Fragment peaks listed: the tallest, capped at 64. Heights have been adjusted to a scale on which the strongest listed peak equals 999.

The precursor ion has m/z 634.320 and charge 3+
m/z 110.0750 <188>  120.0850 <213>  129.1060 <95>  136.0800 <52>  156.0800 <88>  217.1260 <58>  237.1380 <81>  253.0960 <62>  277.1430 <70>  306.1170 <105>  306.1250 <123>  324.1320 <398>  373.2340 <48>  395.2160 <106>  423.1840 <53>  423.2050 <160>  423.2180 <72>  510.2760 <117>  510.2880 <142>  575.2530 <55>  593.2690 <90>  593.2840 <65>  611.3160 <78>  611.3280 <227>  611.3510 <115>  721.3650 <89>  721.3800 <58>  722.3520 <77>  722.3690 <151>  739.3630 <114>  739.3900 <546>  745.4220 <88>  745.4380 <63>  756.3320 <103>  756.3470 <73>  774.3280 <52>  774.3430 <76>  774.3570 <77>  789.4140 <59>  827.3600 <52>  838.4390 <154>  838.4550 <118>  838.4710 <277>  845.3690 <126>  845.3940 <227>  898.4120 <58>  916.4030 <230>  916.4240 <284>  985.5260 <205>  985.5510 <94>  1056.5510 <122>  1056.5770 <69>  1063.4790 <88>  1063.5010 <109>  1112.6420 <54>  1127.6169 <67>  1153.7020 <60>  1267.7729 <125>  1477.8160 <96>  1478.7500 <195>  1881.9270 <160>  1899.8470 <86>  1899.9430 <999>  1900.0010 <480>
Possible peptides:
- ADHVSTYAAFVQTHRPT	very high, 99%
Elemental formula: C84H125N25O26; Explained intensity: 41%; From protein: HLA class II histocompatibility antigen, DP alpha 1 chain (HLA-DPA1, P20036)
Matched peaks: 217.1260 = y2; 373.2340 = y3; 510.2760 = y4; 611.3280 = y5; 739.3900 = y6; 838.4550 = y7; 985.5260 = y8; 1056.5510 = y9; 1127.6169 = y10; 1478.7500 = y13; 789.4140 = y14(2+); 324.1320 = b3; 423.2050 = b4; 774.3430 = b7; 845.3690 = b8; 423.1840 = b8(2+); 916.4240 = b9; 1063.4790 = b10; 721.3800 = y6-H2O; 722.3520 = y6-NH3; 306.1170 = b3-H2O; 593.2690 = b6-H2O; 756.3320 = b7-H2O; 827.3600 = b8-H2O; 898.4120 = b9-H2O; 756.3470 = b14-NH3(2+); 395.2160 = int THR

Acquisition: Sample from Homo sapiens. Conditions of this sample: run type: fraction series; strain: IHW09100; material: HLA-homozygous B lymphoblastoid cells; medium: RPMI with 15% fetal bovine serum and sodium pyruvate; extract: HLA-DQ-bound peptides (SPVL3 antibody affinity eluate); fraction: RP-HPLC fraction 20. No enzymatic digestion preceded the measurement of these peptides. Spectra from TripleTOF 5600.